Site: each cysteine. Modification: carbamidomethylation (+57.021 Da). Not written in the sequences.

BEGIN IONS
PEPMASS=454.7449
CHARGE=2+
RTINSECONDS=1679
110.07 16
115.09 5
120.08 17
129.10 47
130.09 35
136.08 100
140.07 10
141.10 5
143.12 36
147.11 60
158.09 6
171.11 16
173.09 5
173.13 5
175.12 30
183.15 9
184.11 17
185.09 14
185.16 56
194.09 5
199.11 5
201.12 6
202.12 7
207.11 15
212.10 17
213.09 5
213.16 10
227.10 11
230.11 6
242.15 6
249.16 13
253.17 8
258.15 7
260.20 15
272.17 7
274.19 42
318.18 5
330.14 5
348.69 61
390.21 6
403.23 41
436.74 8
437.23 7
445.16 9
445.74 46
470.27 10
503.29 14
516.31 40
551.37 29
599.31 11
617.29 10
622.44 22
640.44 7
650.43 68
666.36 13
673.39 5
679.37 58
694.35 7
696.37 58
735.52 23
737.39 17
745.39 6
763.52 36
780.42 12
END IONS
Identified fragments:
mz,ion
175.12,y1 +R
274.19,y2 +V
403.23,y3 +E
516.31,y4 +L
679.37,y5 +Y
780.42,y6 +T
230.11,b2 +QT
158.09,y1-17
212.10,b2-18
213.09,b2-17
617.29,b5-18
202.12,a2
445.74,prec-18^2+
136.08,immonium Y
First choice: QTYLEVR
Certainty: secure, 99%
Mods: none; Elemental formula: C40H65N11O13; Calculated monoisotopic mass: 907.4763 Da; Matched intensity: 32%; Cleavages seen: 6 of 6; Species: Homo sapiens; Residues the ladder does not order: none

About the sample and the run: Species listed for the study: Homo sapiens and Mus musculus. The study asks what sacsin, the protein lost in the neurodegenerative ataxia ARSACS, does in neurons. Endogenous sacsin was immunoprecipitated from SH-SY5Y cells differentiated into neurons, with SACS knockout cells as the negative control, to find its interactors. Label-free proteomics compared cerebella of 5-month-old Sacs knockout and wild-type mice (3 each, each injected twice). Digestion was done with trypsin. Note that fragmentation was by HCD.